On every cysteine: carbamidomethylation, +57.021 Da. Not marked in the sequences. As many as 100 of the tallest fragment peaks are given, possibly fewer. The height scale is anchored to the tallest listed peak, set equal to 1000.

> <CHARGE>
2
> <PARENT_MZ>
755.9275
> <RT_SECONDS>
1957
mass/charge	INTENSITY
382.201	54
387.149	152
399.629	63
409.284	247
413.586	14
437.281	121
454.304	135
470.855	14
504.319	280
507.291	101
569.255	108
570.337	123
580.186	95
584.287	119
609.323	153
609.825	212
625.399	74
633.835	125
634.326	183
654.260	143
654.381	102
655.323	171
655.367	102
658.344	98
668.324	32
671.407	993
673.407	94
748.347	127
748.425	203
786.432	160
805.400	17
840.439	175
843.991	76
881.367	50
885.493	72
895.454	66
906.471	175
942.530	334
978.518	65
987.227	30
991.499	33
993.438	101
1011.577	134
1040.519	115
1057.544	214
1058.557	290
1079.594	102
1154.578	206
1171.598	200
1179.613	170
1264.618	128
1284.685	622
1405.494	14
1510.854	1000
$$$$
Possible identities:
1) LLLNN(deam)GVDPADLKK | 0.98
Modifications: deamidation on N5 | Monoisotopic mass: 1509.8403 Da | Explained intensity: 46% | Cleavages seen: 7 of 13 | Source protein: Pyruvate dehydrogenase E1 component subunit alpha (CHLRE_07g337650v5, A0A2K3DKC3) | Protein positions: 324-337 | Order not fixed by the main ion series: P9-K14
Peak annotations: y6 671.41, y7 786.43, y8 885.49, y9 942.53, y10 1057.54, y11 1171.60, y12 1284.69, b4 454.30, b8 840.44, y6-NH3 654.38, y10-NH3 1040.52, y11-NH3 1154.58, y12-H2O++ 633.84, y12-NH3++ 634.33, b4-NH3 437.28, b6-NH3 609.32, b10-NH3 991.50, int N(deam)GVD 387.15

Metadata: Derived from Chlamydomonas reinhardtii. Experimental condition: material: purified mitochondria; extract: immunoprecipitation eluate. The digest was prepared with trypsin. Acquisition was done on Q Exactive.